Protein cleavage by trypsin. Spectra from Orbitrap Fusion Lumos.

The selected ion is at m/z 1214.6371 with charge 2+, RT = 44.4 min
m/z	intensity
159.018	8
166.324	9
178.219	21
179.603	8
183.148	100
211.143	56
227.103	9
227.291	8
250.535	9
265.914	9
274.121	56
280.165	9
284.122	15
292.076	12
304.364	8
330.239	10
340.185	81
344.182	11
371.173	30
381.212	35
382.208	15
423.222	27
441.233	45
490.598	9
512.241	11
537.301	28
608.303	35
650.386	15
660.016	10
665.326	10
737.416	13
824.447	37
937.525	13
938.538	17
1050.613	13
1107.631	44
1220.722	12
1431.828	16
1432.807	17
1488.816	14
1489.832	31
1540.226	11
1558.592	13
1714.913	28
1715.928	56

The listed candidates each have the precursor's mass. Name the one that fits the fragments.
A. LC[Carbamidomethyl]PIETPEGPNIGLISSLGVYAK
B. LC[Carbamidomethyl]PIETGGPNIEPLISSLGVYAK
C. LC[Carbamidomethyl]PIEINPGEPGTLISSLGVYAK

A. Count the b and y ions that match: 13 for A, 10 for B and 9 for C.

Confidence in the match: 0.99
Explained peaks: 274.12 = b2 | 284.12 = int PEG | 340.19 = int PIE | 344.18 = int IET | 371.17 = b3 | 381.21 = y3 | 382.21 = int GPNI | 441.23 = int PIET | 537.30 = y5 | 608.30 = int PEGPNI | 650.39 = y6 | 737.42 = y7 | 824.45 = y8 | 937.53 = y9 | 1050.61 = y10 | 1107.63 = y11 | 1220.72 = y12 | 1431.83 = y14 | 1714.91 = y17 | 1715.93 = y17 isotope